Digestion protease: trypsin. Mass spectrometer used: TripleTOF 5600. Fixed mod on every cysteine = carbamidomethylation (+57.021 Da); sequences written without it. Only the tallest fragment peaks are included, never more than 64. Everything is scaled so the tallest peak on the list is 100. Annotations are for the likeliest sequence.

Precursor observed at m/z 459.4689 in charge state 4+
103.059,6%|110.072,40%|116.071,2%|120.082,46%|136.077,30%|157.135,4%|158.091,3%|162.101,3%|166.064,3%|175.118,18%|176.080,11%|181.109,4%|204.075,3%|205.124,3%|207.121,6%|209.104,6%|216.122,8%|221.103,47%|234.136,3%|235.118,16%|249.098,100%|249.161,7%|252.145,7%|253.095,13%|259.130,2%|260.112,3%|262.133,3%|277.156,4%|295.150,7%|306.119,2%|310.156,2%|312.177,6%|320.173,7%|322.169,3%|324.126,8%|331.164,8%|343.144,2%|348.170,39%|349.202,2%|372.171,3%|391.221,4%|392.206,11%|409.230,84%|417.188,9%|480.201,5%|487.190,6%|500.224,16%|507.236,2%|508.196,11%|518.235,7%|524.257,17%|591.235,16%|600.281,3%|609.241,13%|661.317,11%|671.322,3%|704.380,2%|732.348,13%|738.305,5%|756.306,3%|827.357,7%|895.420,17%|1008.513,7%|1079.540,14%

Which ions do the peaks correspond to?
175.118 → y1
312.177 → y2
409.230 → y3
524.257 → y4
661.317 → y5
331.164 → y5²⁺
732.348 → y6
895.420 → y7
1008.513 → y8
1079.540 → y9
249.098 → b2
348.170 → b3
508.196 → b4
609.241 → b5
756.306 → b6
827.357 → b7
158.091 → y1-NH3
295.150 → y2-NH3
391.221 → y3-H2O
392.206 → y3-NH3
507.236 → y4-NH3
591.235 → b5-H2O
738.305 → b6-H2O
221.103 → a2
320.173 → a3
480.201 → a4
181.109 → int(AH-CO)
209.104 → int(AH)
235.118 → int(PH)
249.161 → int(LY-CO)
253.095 → int(HD)
277.156 → int(LY)
487.190 → int(YAHD)
110.072 → imm H
120.082 → imm F
136.077 → imm Y

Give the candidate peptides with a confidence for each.
[Gln->pyro-Glu]-QHVCTFALYAHDPHR
Probability: 90%